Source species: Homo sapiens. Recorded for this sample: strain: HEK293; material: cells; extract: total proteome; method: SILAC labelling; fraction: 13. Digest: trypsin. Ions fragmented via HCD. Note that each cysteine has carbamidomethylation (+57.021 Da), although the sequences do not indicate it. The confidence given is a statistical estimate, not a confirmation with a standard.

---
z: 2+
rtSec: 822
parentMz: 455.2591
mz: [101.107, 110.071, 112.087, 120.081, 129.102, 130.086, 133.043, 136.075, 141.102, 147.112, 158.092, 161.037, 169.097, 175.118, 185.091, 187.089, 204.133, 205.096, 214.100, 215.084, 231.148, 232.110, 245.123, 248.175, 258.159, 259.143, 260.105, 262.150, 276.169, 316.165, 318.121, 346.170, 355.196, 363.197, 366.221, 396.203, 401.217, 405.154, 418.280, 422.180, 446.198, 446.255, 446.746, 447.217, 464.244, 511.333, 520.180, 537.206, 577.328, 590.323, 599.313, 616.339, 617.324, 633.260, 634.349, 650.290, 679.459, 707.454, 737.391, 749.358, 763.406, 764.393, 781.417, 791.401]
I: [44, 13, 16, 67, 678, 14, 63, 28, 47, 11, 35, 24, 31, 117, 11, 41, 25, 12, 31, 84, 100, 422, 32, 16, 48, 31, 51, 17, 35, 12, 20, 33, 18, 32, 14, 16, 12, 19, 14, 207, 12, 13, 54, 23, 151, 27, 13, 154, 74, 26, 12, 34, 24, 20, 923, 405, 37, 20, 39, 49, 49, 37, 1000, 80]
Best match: KFGLTTSR, 0.99
Formula: C40H68N12O12
Theoretical neutral mass: 908.5080 Da
Precursor mass error: -4.7 ppm
Bonds covered: 7 of 7
From protein: DNA replication licensing factor MCM5 (MCM5, P33992)
Observed mass: 908.504 Da
Assignments:
* 175.12 = y1
* 262.15 = y2
* 363.20 = y3
* 464.24 = y4
* 577.33 = y5
* 634.35 = y6
* 781.42 = y7
* 276.17 = b2
* 158.09 = y1-17
* 245.12 = y2-17
* 346.17 = y3-17
* 447.22 = y4-17
* 616.34 = y6-18
* 617.32 = y6-17
* 763.41 = y7-18
* 764.39 = y7-17
* 258.16 = b2-18
* 259.14 = b2-17
* 316.17 = b3-17
* 101.11 = a1
* 248.18 = a2
* 446.26 = p-18^2+
* 446.75 = p-17^2+
* 205.10 = FG internal
* 112.09 = imm(R-17)
* 120.08 = imm(F)